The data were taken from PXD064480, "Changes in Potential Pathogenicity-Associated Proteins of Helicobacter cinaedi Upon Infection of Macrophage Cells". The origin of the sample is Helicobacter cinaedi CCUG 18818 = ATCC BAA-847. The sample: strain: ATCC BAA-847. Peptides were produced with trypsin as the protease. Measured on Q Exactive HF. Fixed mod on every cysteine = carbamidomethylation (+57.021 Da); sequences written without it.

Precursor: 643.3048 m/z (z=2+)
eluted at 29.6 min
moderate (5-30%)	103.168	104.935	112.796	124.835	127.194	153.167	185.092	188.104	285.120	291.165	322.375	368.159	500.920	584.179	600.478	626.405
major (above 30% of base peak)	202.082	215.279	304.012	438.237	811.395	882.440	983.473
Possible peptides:
1) SNTTAGTNTFSGK [0.99]
Mods: none
Theoretical neutral mass: 1284.5946 Da
Precursor mass error: +0.3 ppm
Bonds covered: 6 of 12
Protein match: Outer membrane protein (HCBAA847_1133, A0AAI8QH29)
Position in protein: 363-375
Taxon: Helicobacter cinaedi
Fragment assignments:
* 202.08 = b2
* 285.12 = b3-18
* 291.17 = y3
* 438.24 = y4
* 811.40 = y8
* 882.44 = y9
* 983.47 = y10